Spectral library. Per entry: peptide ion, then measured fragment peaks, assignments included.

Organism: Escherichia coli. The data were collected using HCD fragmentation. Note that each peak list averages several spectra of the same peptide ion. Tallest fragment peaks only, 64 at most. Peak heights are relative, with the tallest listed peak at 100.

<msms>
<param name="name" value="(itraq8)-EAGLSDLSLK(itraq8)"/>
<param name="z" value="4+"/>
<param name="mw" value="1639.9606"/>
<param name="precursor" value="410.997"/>
<mz_array>102.055 129.102 130.087 139.087 141.093 141.103 143.101 143.118 145.100 145.110 147.109 149.116 152.607 153.109 157.061 157.097 160.088 163.098 163.111 165.118 166.102 171.113 173.129 175.072 175.119 183.114 188.152 201.124 201.183 203.067 203.184 205.190 211.109 215.122 219.194 221.194 223.201 229.119 233.131 240.135 242.151 253.150 281.660 282.702 298.140 305.209 316.150 361.814 385.174 403.183 406.257 433.250 434.253 450.314 451.316 505.289 544.302 562.312 564.399 647.398 651.432 675.398 762.430 877.455</mz_array>
<intensity_array>18 6 7 6 3 8 8 13 15 7 10 8 3 76 7 2 2 8 8 4 12 8 30 6 3 8 2 28 39 12 10 15 2 6 35 8 11 4 3 3 2 3 4 4 7 11 8 3 3 2 4 2 61 5 100 18 4 69 18 5 13 11 2 27</intensity_array>
<ann>"immonium E" "" "" "" "" "" "" "" "" "" "" "" "" "" "" "" "" "" "" "" "" "" "" "" "" "" "" "" "" "" "" "" "" "" "" "" "" "" "" "" "int. AGL" "" "" "y2^2" "int. LSD-H2O" "whole tag" "int. LSD" "" "" "int. SDLS" "a1" "" "b1" "" "y1" "b2" "b3-H2O" "b3" "y2" "a4" "y3" "b4" "b5" "b6"</ann>
</msms>
Estimated confidence: 99%

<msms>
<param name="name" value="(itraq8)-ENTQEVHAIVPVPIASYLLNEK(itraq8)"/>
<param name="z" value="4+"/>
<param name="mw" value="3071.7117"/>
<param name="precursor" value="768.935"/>
<mz_array>101.072 102.056 110.072 136.077 139.088 141.103 143.101 145.101 145.111 147.110 149.118 155.083 156.078 169.135 183.151 197.130 201.185 203.185 205.192 211.146 219.195 221.196 223.109 223.202 226.120 235.121 253.131 259.095 261.102 282.183 297.194 305.212 323.223 351.205 369.217 418.297 419.255 440.284 451.319 518.322 522.357 560.190 562.352 571.794 580.365 607.312 649.858 663.855 677.379 694.406 699.393 712.893 713.390 761.917 797.455 799.937 807.492 811.451 906.451 920.580 986.555 1005.521 1326.707 1425.778</mz_array>
<intensity_array>5 6 59 100 8 7 11 13 6 10 8 12 9 9 39 7 30 8 11 27 31 7 6 10 19 6 10 28 11 19 7 14 16 30 6 11 6 6 38 6 6 6 7 38 13 70 9 57 7 32 5 6 91 7 7 7 23 73 10 9 11 15 6 12</intensity_array>
<ann>"immonium Q" "immonium E" "immonium H" "immonium Y" "" "" "" "" "" "" "" "" "" "int. VP-CO" "int. PI-CO" "int. VP" "" "" "" "int. PI" "" "" "" "" "" "" "" "" "" "int. PIA" "" "whole tag" "" "" "int. PIAS" "" "" "" "y1" "" "" "" "y2-H2O" "b7^2" "y2" "b8^2" "" "b9^2" "y3-NH3" "y3" "" "" "b10^2" "b11^2" "" "" "y4" "b12^2" "b5" "y5" "b16-H2O^2" "b6" "b9" "b10"</ann>
</msms>
Estimated confidence: 98%